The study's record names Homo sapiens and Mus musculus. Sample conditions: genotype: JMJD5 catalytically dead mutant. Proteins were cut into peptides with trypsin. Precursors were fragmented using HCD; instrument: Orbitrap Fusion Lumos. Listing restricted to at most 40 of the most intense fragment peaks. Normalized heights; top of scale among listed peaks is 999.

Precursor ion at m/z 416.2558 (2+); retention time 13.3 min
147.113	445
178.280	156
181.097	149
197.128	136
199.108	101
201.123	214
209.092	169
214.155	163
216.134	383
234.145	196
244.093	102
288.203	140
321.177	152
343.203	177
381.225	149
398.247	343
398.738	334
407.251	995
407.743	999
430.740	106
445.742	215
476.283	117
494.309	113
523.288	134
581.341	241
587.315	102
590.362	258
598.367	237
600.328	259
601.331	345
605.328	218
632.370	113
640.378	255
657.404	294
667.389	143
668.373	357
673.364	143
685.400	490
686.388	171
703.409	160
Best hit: QIRISSK [99%]
PTMs: none
Chemical formula: C35H66N12O11
Theoretical neutral mass: 830.4974 Da
Precursor mass error: -0.4 ppm
Explained intensity: 64%
Residues whose order the peaks leave open: Q1-I2
Explained peaks:
147.113	445 y1
178.280	156 n/a
181.097	149 n/a
197.128	136 n/a
199.108	101 n/a
201.123	214 IS internal
209.092	169 n/a
214.155	163 a2
216.134	383 y2-H2O
234.145	196 y2
244.093	102 n/a
288.203	140 n/a
321.177	152 y3
343.203	177 b6^2
381.225	149 b3-NH3
398.247	343 b3
398.738	334 n/a
407.251	995 parent-H2O^2
407.743	999 parent-NH3^2
430.740	106 n/a
445.742	215 n/a
476.283	117 n/a
494.309	113 b4-NH3
523.288	134 n/a
581.341	241 b5-NH3
587.315	102 n/a
590.362	258 y5
598.367	237 b5
600.328	259 n/a
601.331	345 n/a
605.328	218 n/a
632.370	113 n/a
640.378	255 n/a
657.404	294 a6
667.389	143 b6-H2O
668.373	357 b6-NH3
673.364	143 n/a
685.400	490 b6
686.388	171 n/a
703.409	160 n/a